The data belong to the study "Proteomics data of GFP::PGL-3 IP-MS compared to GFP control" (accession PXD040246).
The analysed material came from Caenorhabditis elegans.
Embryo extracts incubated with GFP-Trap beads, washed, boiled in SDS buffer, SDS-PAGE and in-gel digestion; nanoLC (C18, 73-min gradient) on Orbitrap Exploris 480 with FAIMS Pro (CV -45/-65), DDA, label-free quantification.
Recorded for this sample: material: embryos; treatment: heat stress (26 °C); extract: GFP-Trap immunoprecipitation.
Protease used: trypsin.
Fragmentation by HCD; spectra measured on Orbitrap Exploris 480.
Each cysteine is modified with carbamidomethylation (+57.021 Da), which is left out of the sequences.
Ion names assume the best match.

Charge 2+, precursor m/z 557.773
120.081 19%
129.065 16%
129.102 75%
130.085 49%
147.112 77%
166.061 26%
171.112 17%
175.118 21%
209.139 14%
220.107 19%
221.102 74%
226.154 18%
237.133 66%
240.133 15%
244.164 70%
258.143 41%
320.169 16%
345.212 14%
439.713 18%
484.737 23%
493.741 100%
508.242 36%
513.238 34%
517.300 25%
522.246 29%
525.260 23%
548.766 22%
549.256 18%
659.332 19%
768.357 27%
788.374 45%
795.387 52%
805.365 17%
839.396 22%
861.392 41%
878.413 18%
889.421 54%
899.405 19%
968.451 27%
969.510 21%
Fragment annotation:
mz,ion
147.112,y(1)+
244.164,y(2)+
345.212,y(3)+
659.332,y(6)+
788.374,y(7)+
889.421,y(8)+
493.741,y(9)++
522.246,y(10)++
129.065,b(2)+
129.102,y(1)-H2O+
130.085,y(1)-NH3+
226.154,y(2)-H2O+
484.737,y(9)-H2O++
548.766,precursor-H2O++
549.256,precursor-NH3++
Sequence: AGPTEDQATPK
Confidence: confident
Theoretical neutral mass: 1113.5302 Da | Bond coverage: 8 of 10 | Source protein: Serine/threonine-protein kinase tousled-like 1 (tlk-1, P34314) | Position in protein: 279-289 | Stretches of unproven order: D6-A8